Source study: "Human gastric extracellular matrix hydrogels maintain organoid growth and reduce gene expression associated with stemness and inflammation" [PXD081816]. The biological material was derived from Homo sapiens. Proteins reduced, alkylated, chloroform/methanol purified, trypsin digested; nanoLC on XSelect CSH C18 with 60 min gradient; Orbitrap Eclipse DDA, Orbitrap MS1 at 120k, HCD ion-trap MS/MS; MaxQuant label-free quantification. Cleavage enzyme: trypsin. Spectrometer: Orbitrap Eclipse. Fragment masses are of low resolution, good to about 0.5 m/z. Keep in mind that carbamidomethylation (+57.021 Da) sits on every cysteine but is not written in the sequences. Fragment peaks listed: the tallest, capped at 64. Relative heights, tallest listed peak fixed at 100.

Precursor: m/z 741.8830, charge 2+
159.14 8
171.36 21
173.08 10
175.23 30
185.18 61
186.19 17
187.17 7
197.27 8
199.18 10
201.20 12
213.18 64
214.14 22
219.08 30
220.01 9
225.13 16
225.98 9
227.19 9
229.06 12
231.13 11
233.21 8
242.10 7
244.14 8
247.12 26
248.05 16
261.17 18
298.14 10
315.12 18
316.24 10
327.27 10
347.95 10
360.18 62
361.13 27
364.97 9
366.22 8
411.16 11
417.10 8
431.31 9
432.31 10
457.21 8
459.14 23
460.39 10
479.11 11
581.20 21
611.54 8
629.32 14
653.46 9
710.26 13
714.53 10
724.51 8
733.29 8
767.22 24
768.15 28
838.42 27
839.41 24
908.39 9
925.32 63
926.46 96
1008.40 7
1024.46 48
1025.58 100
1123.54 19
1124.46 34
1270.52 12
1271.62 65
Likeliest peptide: VIFVVSAGENYER - very strong
Modified residues: none; Elemental formula: C67H103N17O21; Calculated monoisotopic mass: 1481.7514 Da; Protein: Collagen alpha-5(VI) chain (COL6A5, A8TX70); Location: 2081-2093; Neutral mass: 1481.751 Da
Fragment assignments: 175.23 = y1, 185.18 = a2, 213.18 = b2, 360.18 = b3, 431.31 = a4, 459.14 = b4, 581.20 = y4, 710.26 = y5, 767.22 = y6, 838.42 = y7, 908.39 = y8-NH3, 925.32 = y8, 1024.46 = y9, 1123.54 = y10, 1270.52 = y11